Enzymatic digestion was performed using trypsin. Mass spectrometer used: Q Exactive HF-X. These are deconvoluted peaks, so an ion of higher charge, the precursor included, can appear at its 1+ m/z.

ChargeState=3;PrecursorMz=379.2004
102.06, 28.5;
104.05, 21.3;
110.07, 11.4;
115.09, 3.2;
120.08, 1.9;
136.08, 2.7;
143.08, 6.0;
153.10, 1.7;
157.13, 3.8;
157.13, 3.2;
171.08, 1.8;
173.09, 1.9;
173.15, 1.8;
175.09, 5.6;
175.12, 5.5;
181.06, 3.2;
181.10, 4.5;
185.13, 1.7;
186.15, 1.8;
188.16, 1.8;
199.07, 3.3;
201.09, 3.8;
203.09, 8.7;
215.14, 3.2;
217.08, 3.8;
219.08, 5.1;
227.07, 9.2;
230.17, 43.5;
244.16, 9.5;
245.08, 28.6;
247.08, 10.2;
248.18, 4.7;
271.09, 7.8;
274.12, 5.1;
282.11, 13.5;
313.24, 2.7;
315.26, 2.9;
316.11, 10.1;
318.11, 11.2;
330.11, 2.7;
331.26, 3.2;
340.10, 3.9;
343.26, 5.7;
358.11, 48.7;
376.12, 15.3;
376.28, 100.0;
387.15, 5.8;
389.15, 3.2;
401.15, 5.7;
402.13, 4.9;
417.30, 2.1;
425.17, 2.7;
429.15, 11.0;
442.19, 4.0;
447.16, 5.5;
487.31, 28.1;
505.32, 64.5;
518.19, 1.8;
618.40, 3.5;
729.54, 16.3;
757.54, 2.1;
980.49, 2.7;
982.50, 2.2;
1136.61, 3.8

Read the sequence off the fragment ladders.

Precursor record: m/z 379.2004 | charge 3+ | neutral mass 1134.579 Da.

Take water plus a proton (19.018) as the start and read the y series from the C-terminus:
y1 376.28: +357.26 = K(+229.16)
y2 505.32: +129.04 = E
y3 618.40: +113.08 = L/I
From the final y ion to the whole peptide (MH+): 517.19 = an unresolved gap

Here is the b series, read from the N-terminus and starting from a proton (1.007):
b2 245.08: +244.07 = a mass that would fit D + E, or M(+15.99) + P
b3 376.12: +131.04 = M
b4 447.16: +71.04 = A
b5 518.19: +71.03 = A
Step from the final b ion to the whole peptide (MH+ - H2O): 599.39 = an unresolved gap

Combined: [244.07]MAALEK(tmt). These steps give only the mass of each gap. L = Leu or Ile.

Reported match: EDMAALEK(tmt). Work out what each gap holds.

The gap of 244.07 is ED, calculated 244.070.
Whole peptide: calculated 1134.579 Da, measured 1134.579.

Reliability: 0.99
Peaks accounted for:
376.28 y1
505.32 y2
618.40 y3
245.08 b2
376.12 b3
447.16 b4
518.19 b5
487.31 y2-H2O
244.16 y2-H2O²⁺
227.07 b2-H2O
358.11 b3-H2O
429.15 b4-H2O
102.06 a1
217.08 a2
115.09 int AA-CO
143.08 int AA
157.13 int AL-CO
175.09 int MA-CO
185.13 int AL
203.09 int MA
219.08 int DM-CO
247.08 int DM
274.12 int MAA
318.11 int DMA
389.15 int DMAA
104.05 M immonium
230.17 whole tag